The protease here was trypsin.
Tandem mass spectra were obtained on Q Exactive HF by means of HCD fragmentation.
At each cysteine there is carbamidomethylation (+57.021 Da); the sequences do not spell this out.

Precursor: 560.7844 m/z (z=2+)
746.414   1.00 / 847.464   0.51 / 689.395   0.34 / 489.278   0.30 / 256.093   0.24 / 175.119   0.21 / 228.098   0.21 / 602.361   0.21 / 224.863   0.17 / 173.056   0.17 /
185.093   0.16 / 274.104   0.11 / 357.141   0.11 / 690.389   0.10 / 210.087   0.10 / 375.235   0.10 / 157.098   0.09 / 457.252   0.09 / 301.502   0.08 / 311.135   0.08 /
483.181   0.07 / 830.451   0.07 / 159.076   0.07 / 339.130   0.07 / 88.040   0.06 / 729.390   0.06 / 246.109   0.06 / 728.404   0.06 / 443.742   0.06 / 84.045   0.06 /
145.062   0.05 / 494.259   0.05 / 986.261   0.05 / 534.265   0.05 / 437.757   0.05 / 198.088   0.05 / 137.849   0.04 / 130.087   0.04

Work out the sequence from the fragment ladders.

For precursor m/z 560.7844 and charge 2+: neutral mass 1119.554 Da.

y series, C-terminal end first, starting from the mass of water plus a proton (19.018):
y1 175.119: +156.101 = R
y3 375.235: +200.116 = a gap that may be L/I + S, or T + V (this step gives no order)
y4 489.278: +114.043 = N
y5 602.361: +113.083 = L/I
y6 689.395: +87.034 = S
y7 746.414: +57.019 = G
y8 847.464: +101.050 = T
From the last y ion to the whole peptide (MH+): 273.10 = a gap that may be C(+57.02) + L/I, or S + W (this step gives no order)

Start at 1.007 (a proton) and follow the b series from the N-terminus:
b2 173.056: +172.049 = a gap that may be D + G (this step gives no order)
b3 274.104: +101.048 = T

Partial sequence: (172.049 Da)TTGSLN(200.116 Da)R. Mass does not tell L from I, so L stands for either.

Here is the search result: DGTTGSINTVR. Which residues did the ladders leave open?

Gap 172.049 -> DG (172.048)
Gap 200.116 -> TV (200.116)
The whole peptide comes to 1119.552 Da, against 1119.554 measured.

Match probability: 99%
Explained peaks: 88.040 a1 | 145.062 a2 | 159.076 internal GT | 173.056 b2 | 175.119 y1 | 246.109 a3 | 256.093 b3-H2O | 274.104 b3 | 357.141 b4-H2O | 375.235 y3 | 489.278 y4 | 602.361 y5 | 689.395 y6 | 728.404 y7-H2O | 729.390 y7-NH3 | 746.414 y7 | 847.464 y8